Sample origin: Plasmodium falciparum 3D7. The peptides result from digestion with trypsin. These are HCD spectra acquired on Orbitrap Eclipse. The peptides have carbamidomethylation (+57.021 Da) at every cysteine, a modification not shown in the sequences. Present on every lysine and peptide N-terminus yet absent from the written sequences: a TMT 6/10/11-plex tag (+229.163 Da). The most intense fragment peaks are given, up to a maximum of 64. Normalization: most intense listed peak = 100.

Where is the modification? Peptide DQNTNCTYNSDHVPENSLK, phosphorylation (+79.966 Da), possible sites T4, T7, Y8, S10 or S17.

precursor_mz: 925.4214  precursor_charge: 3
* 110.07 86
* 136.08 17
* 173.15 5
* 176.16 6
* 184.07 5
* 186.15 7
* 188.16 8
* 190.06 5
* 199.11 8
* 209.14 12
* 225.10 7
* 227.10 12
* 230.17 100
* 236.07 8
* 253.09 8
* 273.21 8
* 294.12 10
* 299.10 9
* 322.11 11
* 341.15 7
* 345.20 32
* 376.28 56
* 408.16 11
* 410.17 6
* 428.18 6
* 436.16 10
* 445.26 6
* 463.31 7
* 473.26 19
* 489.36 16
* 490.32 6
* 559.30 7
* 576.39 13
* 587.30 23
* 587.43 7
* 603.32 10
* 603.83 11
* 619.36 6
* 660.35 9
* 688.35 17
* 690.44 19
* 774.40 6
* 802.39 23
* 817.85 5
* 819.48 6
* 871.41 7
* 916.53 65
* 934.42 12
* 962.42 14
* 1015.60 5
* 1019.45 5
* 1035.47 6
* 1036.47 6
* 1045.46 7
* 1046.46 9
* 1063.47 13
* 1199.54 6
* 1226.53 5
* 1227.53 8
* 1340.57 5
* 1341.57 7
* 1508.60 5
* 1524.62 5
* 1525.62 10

The modification must be on S10, not on Y8, to fit b8 at 1226.53 and b9 at 1340.57. Judged by b7 at 1063.47, b8 at 1226.53 and b9 at 1340.57, the fit is to S10 and not to T7. Modification at S10 explains b4 at 688.35, b5 at 802.39 and b6 at 962.42; modification at T4 does not. The answer is S10, corresponding to DQNTNCTYNS[+79.9663]DHVPENSLK.

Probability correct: 99%
Identified fragments: 110.07 Imm-H | 136.08 Imm-Y | 199.11 int PE-28 | 225.10 int DH-28 | 227.10 int PE | 230.17 tag ion | 253.09 int DH | 341.15 int PEN | 345.20 b1 | 376.28 y1 | 428.18 int PENS | 445.26 a2 | 473.26 b2 | 489.36 y2 | 559.30 a3 | 576.39 y3 | 587.30 b3 | 660.35 a4 | 688.35 b4 | 690.44 y4 | 774.40 a5 | 802.39 b5 | 819.48 y5 | 916.53 y6 | 934.42 a6 | 962.42 b6 | 1015.60 y7 | 1035.47 a7 | 1036.47 a7 isotope | 1045.46 b7-18 | 1046.46 b7-18 isotope | 1063.47 b7 | 1226.53 b8 | 1340.57 b9 | 1341.57 b9 isotope | 1524.62 b11-98